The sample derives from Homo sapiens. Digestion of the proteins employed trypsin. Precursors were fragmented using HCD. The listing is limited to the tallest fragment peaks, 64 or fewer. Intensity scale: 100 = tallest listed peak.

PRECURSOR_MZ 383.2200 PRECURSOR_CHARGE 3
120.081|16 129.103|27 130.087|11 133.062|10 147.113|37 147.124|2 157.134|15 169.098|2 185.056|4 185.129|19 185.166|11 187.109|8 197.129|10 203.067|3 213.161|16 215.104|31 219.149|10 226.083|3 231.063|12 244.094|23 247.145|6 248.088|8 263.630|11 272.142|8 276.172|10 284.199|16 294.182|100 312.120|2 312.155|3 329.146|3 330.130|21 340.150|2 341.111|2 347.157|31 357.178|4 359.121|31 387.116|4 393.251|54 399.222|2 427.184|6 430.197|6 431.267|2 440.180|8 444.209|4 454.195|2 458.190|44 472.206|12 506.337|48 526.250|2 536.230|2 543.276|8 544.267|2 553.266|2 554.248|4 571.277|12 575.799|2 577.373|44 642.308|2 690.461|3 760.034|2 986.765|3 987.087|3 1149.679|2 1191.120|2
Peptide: VDDQIAIVFK 90%
Modified residues: none
Chemical formula: C53H86N12O16
Monoisotopic mass: 1146.6285 Da
Mass error: +8.4 ppm
Explained intensity: 85%
From protein: Serine/threonine-protein phosphatase 2A activator (PTPA, Q15257)
Protein positions: 209-218
Taxon: Homo sapiens
Measured neutral mass: 1146.638 Da
Fragment annotation:
y2: 294.182
y3: 393.251
y4: 506.337
y5: 577.373
b4: 458.190
y1: 147.113
DDQ internal: 359.121
b2: 215.104
y1-H2O: 129.103
DQ internal: 244.094
b3: 330.130
IA internal: 185.129
AIV internal: 284.199
IV internal: 213.161
F immonium: 120.081
IA-CO internal: 157.134
DDQI internal: 472.206
b5: 571.277
DD internal: 231.063
y1-NH3: 130.087
IV-CO internal: 185.166
y2-H2O: 276.172
VF-CO internal: 219.149
y3++: 197.129
a2: 187.109
b4-H2O: 440.180
a5: 543.276
a4: 430.197
VF internal: 247.145
DQI internal: 357.178
b5-NH3: 554.248
y6: 690.461
DD-CO internal: 203.067
AIVF internal: 431.267
b6: 642.308
b5-H2O: 553.266
b3-H2O: 312.120